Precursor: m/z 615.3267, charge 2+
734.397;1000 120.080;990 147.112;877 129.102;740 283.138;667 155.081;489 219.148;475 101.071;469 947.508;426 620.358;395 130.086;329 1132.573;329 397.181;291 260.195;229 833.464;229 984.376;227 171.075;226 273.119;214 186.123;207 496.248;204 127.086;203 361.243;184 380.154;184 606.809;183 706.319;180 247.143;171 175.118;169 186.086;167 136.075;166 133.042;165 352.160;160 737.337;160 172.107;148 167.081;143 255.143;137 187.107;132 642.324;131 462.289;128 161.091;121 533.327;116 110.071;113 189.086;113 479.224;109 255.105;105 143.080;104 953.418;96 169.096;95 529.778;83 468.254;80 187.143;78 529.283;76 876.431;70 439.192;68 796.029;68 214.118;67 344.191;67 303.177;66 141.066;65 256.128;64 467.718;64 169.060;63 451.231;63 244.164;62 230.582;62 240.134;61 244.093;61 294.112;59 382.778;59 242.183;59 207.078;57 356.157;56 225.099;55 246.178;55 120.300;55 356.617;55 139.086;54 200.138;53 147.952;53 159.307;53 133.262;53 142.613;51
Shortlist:
  PGQNVNSATTLK [near certain]
Theoretical neutral mass: 1228.6412 Da
Precursor mass error: -1.9 ppm
Explained intensity: 58%
Bond coverage: 10 of 11
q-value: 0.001
Neutral mass: 1228.639 Da
Matched peaks: {"y7": 734.397, "y1": 147.112, "y1-H2O": 129.102, "b3": 283.138, "b2": 155.081, "Imm-Q": 101.071, "y9": 947.508, "y6": 620.358, "y1-NH3": 130.086, "b4": 397.181, "y2": 260.195, "y8": 833.464, "internal-NSA": 273.119, "internal-NV-CO": 186.123, "b5": 496.248, "a2": 127.086, "y3": 361.243, "b4-NH3": 380.154, "precursor-NH3++": 606.809, "internal-GQ": 186.086, "a3": 255.143, "y4": 462.289, "y5": 533.327, "b5-NH3": 479.224, "internal-NSA-H2O": 255.105, "b10-NH3": 953.418, "y10-NH3++": 529.778, "a5": 468.254, "y10-H2O++": 529.283, "internal-NV": 214.118, "y2-H2O": 242.183}

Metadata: Enzyme: trypsin. Acquisition instrument: Q Exactive. Where isotope peaks gave a fragment's charge, it was converted to its singly charged m/z.